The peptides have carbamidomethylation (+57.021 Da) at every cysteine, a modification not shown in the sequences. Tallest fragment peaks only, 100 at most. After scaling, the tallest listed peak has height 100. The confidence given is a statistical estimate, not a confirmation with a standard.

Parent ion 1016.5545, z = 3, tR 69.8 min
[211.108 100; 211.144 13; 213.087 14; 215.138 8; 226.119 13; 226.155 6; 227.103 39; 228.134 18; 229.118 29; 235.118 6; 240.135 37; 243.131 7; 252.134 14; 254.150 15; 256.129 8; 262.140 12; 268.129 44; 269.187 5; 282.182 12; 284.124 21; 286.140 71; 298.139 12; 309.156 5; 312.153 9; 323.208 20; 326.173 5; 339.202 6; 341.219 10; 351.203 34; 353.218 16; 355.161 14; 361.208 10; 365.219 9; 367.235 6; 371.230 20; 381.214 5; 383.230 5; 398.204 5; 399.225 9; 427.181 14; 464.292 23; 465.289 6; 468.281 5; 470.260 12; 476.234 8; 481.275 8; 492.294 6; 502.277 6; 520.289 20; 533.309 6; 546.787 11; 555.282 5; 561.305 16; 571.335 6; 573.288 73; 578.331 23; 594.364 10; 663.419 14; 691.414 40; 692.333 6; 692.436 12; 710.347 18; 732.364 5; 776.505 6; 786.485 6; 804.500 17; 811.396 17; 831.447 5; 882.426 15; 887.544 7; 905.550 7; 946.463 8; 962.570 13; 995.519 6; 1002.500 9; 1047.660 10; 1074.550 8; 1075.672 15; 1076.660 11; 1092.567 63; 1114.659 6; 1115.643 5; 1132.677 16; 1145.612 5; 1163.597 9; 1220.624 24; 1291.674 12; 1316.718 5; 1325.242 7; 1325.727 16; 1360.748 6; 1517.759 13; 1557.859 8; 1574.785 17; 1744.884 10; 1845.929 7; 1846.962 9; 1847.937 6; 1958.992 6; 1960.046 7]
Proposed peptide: EVGLPPGVLNILTGLGPEAGAPLATHPDVDK
Reliability: secure, 99%
Precursor mass error: +2.5 ppm; Explained intensity: 68%; Bond coverage: 19 of 30; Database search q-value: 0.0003; Neutral mass: 3046.642 Da; Order taken from the database: E1-V2, P5-L12, G14-L15, P17-E18, D30-K31
Ions assigned:
211.108	b2-H2O
573.288	y5
286.140	b3
1092.567	y10
268.129	b3-H2O
227.103	int PE
351.203	int PPGV
229.118	b2
1220.624	y12
578.331	int PPGVLN
284.124	int GPE
520.289	int PLATH
371.230	a4
710.347	y6
228.134	int LN
1574.785	y16
811.396	y7
353.218	int APLA
254.150	int PGV
882.426	y8
213.087	int PD
355.161	int GPEA
252.134	int PPG
427.181	int PDVD
211.144	int LP
1517.759	y15
226.119	int GAP
1291.674	y13
262.140	y2
298.139	int PEA
282.182	int APL
546.787	y10 2+
1744.884	y18
361.208	y3
594.364	int PGVLNI
341.219	int LNI
365.219	int GLPP
1163.597	y11
399.225	b4
312.153	int PDV
1074.550	y10-H2O
476.234	y4
215.138	int LT
481.275	int PGVLN
1845.929	y19
367.235	int VGLP
995.519	y9
692.333	y6-H2O
235.118	int HP
339.202	int GAPL
555.282	y5-H2O
383.230	int PLAT
381.214	b4-H2O
1316.718	y27-NH3 2+

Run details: The digestion used trypsin. Peptides were fragmented with HCD.